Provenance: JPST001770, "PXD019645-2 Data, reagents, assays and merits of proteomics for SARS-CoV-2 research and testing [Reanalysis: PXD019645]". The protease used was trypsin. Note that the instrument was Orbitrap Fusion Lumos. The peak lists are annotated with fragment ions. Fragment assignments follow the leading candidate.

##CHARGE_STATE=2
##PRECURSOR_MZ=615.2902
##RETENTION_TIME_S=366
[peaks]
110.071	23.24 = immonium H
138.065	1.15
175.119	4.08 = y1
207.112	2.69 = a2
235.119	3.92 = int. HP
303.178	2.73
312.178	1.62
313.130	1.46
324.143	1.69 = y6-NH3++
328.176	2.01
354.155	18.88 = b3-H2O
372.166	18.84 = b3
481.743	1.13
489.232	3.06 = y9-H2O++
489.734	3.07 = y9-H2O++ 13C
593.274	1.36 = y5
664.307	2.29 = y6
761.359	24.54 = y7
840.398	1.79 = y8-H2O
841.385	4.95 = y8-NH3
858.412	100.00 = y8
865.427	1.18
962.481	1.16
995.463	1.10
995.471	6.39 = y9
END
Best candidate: SFHPPAAMSER
Estimated probability: 0.99
Modifications: none | Chemical formula: C53H80N16O16S | Calculated mass: 1228.5659 Da | Intensity explained: 94% | Backbone bonds with an ion: 6 of 10 | Observed mass: 1228.566 Da